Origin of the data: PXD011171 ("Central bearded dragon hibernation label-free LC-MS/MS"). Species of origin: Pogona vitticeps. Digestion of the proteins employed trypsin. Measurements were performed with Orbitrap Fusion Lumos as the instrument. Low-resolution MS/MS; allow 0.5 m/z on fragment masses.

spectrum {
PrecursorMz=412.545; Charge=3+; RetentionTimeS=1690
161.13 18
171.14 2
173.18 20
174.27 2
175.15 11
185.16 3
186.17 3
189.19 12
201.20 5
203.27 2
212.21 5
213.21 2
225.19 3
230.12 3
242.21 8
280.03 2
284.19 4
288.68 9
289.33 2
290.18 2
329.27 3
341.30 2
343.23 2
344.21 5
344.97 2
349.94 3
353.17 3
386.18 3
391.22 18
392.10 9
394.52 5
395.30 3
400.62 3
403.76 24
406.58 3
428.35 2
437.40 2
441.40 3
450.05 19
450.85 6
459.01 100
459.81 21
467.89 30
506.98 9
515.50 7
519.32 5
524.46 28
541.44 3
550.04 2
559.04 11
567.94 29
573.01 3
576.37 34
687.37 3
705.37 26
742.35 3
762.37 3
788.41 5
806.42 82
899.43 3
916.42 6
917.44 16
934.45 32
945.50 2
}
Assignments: 175.15 = y1+ | 290.18 = y2+ | 391.22 = y3+ | 519.32 = y4+ | 576.37 = y5+ | 288.68 = y5++ | 705.37 = y6+ | 353.17 = y6++ | 806.42 = y7+ | 403.76 = y7++ | 934.45 = y8+ | 467.89 = y8++ | 524.46 = y9++ | 567.94 = y10++ | 189.19 = b2+ | 687.37 = y6-H2O+ | 788.41 = y7-H2O+ | 917.44 = y8-NH3+ | 459.01 = y8-H2O++ | 559.04 = y10-H2O++ | 284.19 = b3-H2O+ | 161.13 = a2+
Top candidate: TSIQTEGKTDR
Match confidence: almost certain
Close rivals: n/a
Modifications: none | Chemical formula: C49H86N16O21 | Explained intensity: 72% | Backbone bonds with an ion: 10 of 10 | Protein match: Catenin alpha-3 isoform X1 (CTNNA3, A0ABM5G0V6) | Position in protein: 650-660 | Protein's organism: Pogona vitticeps | Precursor neutral mass: 1234.613 Da | Residues whose order the peaks leave open: none